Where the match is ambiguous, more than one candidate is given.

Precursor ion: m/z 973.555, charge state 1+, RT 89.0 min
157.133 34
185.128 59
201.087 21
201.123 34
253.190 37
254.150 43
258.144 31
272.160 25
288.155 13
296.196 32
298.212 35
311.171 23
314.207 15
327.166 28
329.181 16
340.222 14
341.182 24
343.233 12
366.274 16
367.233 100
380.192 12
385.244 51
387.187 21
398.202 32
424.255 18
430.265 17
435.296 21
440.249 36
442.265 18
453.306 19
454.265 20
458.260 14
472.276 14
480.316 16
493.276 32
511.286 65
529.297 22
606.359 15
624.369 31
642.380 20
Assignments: {"a2": 157.13, "b2": 185.13, "y2-H2O": 201.09, "internal LSG": 258.14, "b3": 272.16, "internal LLS-H2O": 296.20, "internal LLS": 314.21, "b4": 329.18, "b5-H2O": 424.26, "b5": 442.27, "b7-H2O": 624.37, "b7": 642.38}
Interpretation: ALSGLLSLEA, probability 0.80; or ALLSLSGLEA, probability 0.10
The fragments do not clearly separate these candidates.

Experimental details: The sample is from Homo sapiens. Protease: none. Run on Orbitrap Fusion.